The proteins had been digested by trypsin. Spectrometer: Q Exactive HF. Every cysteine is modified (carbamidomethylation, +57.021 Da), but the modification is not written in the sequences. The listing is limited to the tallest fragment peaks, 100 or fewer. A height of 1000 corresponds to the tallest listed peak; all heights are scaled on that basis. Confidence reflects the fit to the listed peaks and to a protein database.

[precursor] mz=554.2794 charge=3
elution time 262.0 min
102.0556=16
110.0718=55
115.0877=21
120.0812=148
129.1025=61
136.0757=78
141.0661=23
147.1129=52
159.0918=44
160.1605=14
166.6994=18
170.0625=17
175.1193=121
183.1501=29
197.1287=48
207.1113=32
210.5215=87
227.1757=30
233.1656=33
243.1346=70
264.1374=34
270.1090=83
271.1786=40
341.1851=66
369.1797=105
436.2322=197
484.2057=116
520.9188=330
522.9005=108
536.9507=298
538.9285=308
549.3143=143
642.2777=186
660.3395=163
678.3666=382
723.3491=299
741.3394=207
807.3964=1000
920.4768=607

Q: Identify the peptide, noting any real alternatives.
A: GTDPGDVVIEELFNR 99%

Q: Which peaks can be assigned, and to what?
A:
175.1193 y(1)
436.2322 y(3)
549.3143 y(4)
678.3666 y(5)
807.3964 y(6)
920.4768 y(7)
642.2777 b(7)
741.3394 b(8)
660.3395 y(5)-H2O
141.0661 b(2)-H2O
243.1346 int IE
270.1090 int DPG
369.1797 int PGDV
102.0556 E immonium
120.0812 F immonium

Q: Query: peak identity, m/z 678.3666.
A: The signal at m/z 678.3666 is annotated y(5): the last 5 residues (ELFNR), charge 1+.